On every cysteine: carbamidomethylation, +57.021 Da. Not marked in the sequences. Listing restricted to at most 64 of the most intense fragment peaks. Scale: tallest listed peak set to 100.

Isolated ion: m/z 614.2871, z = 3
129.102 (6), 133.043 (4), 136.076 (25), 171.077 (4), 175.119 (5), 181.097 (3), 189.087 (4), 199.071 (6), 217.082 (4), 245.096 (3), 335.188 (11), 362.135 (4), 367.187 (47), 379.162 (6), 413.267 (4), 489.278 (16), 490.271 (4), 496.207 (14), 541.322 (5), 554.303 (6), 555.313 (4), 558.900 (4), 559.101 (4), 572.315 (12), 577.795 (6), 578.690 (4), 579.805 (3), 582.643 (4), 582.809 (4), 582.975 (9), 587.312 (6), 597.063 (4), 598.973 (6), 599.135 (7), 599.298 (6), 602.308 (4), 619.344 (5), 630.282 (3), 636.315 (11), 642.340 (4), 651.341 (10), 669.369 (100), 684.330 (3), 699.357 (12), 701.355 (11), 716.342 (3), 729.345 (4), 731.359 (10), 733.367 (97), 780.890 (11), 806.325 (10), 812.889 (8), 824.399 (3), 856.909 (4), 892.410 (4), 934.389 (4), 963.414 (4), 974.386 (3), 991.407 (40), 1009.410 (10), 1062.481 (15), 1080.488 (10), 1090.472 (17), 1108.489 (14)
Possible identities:
- ESYCQRQGVPM(+15.99)NSLR, very high
Mods: oxidation on M11
Formula: C74H121N25O26S2
Precursor error: +2.1 ppm
Protein match: Small ubiquitin-related modifier 1 (SUMO1, P63165)
Observed mass: 1839.839 Da
Residues whose order the peaks leave open: E1-S2, R6-G8, N12-L14
Marked peaks:
| m/z | ion |
|---|---|
| 133.043 | imm. C(cam) |
| 136.076 | imm. Y |
| 175.119 | y1 |
| 189.087 | a2 |
| 199.071 | b2-H2O |
| 217.082 | b2 |
| 245.096 | internal PM(+15.99) |
| 335.188 | y6-CH4SO++ |
| 362.135 | b3-H2O |
| 367.187 | y6++ |
| 489.278 | y4 |
| 496.207 | b8-H2O++ |
| 555.313 | y10-CH4SO++ |
| 572.315 | y5-CH4SO |
| 587.312 | y10++ |
| 619.344 | y11-CH4SO++ |
| 636.315 | y5 |
| 642.340 | y11-H2O++ |
| 651.341 | y11++ |
| 669.369 | y6-CH4SO |
| 699.357 | y12-CH4SO++ |
| 716.342 | y6-NH3 |
| 731.359 | y12++ |
| 733.367 | y6 |
| 780.890 | y13-CH4SO++ |
| 806.325 | b6-H2O |
| 812.889 | y13++ |
| 934.389 | b7-H2O |
| 991.407 | b8-H2O |
| 1009.410 | b8 |
| 1080.488 | a9 |
| 1090.472 | b9-H2O |
| 1108.489 | b9 |

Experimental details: Species sampled: Homo sapiens. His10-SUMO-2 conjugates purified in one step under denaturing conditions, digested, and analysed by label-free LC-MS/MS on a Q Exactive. The proteins were cleaved with trypsin. The fragments were produced by HCD.